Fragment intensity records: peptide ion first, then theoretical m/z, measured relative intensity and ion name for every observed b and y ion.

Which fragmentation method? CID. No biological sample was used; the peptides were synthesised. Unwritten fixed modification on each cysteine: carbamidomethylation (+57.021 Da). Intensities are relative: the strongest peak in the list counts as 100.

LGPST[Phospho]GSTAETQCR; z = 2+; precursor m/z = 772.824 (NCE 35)
268.17 ... 5 (b3)
335.15 ... 9 (y2)
355.20 ... 6 (b4)
433.20 ... 2 (y7 2+)
463.21 ... 16 (y3)
476.71 ... 2 (y8 2+)
536.21 ... 3 (b5)
564.26 ... 54 (y4)
593.23 ... 10 (b6)
595.73 ... 3 (y10 2+)
639.24 ... 16 (y11 2+)
680.27 ... 10 (b7)
687.77 ... 100 (y12 2+)
693.30 ... 31 (y5)
716.28 ... 24 (y13 2+)
764.34 ... 60 (y6)
852.35 ... 4 (b9)
865.38 ... 46 (y7)
952.42 ... 9 (y8)
981.39 ... 5 (b10)
1009.44 ... 54 (y9)
1190.45 ... 3 (y10)
1210.50 ... 2 (b12)
1277.48 ... 2 (y11)
1370.53 ... 1 (b13)

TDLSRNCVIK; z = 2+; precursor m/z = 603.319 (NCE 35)
217.08 ... 2 (b2)
260.20 ... 8 (y2)
359.27 ... 2 (y3)
424.19 ... 5 (b7 2+)
438.74 ... 2 (y7 2+)
473.72 ... 5 (b8 2+)
495.28 ... 100 (y8 2+)
519.30 ... 2 (y4)
530.27 ... 2 (b9 2+)
552.80 ... 3 (y9 2+)
573.30 ... 5 (b5)
633.34 ... 3 (y5)
687.34 ... 2 (b6)
789.44 ... 1 (y6)
847.37 ... 7 (b7)
876.47 ... 3 (y7)
946.44 ... 33 (b8)
989.56 ... 2 (y8)
1059.53 ... 34 (b9)

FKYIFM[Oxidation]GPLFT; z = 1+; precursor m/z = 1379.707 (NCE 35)
534.29 ... 3 (y5)
552.32 ... 2 (b4)
681.33 ... 4 (y6)
699.39 ... 7 (b5)
828.40 ... 7 (y7)
846.42 ... 12 (b6)
903.44 ... 9 (b7)
941.48 ... 2 (y8)
1104.54 ... 5 (y9)
1113.58 ... 16 (b9)
1232.64 ... 11 (y10)
1260.65 ... 100 (b10)